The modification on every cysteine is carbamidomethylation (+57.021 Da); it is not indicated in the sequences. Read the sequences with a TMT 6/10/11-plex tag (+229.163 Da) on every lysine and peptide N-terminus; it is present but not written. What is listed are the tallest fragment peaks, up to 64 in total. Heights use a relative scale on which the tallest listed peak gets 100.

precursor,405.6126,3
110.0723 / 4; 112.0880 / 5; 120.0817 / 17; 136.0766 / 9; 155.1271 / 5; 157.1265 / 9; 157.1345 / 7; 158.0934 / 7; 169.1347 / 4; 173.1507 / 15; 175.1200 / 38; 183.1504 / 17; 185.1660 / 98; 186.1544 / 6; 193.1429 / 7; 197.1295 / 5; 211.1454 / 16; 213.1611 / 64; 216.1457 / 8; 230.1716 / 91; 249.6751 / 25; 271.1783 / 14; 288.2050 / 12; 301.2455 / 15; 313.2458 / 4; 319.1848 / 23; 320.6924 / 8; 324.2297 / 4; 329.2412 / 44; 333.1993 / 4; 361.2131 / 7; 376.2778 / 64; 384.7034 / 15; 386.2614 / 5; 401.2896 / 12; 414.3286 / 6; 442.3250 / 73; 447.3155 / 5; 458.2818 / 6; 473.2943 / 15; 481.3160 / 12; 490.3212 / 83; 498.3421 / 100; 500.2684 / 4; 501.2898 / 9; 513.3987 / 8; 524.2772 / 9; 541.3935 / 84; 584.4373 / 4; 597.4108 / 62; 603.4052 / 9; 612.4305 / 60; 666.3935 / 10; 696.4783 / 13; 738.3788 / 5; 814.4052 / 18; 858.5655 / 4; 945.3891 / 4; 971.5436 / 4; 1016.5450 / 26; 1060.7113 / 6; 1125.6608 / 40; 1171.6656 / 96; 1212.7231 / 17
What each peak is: 376.2778 -> y1 +K, 490.3212 -> y2 +N, 603.4052 -> y3 +I, 329.2412 -> b1 +V, 442.3250 -> b2 +I, 541.3935 -> b3 +V, 612.4305 -> b4 +A, 473.2943 -> y2-NH3, 301.2455 -> a1, 414.3286 -> a2, 513.3987 -> a3, 584.4373 -> a4, 230.1716 -> intact tag
Rank 1: VIVAINK
Match probability: 99%
Modified residues: only the fixed ones; Chemical formula: C51[13C]8H105N11[15N]2O13; Calculated monoisotopic mass: 1213.8164 Da; Intensity explained: 37%; Source protein: Electron transfer flavoprotein subunit alpha (fixB, Q0KDF9); Organism: Cupriavidus necator; Stretches of unproven order: none

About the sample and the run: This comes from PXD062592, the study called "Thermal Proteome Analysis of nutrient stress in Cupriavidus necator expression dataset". The sample was sourced from Cupriavidus necator H16. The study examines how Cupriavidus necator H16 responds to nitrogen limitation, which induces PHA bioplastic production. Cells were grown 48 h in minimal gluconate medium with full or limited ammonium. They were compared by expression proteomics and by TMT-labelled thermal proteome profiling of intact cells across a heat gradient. Sample details: strain: H16; material: cells. Protein cleavage by trypsin. MS used: Q Exactive. Multiply charged fragments may be listed at their singly charged m/z, since the data were charge-deconvoluted.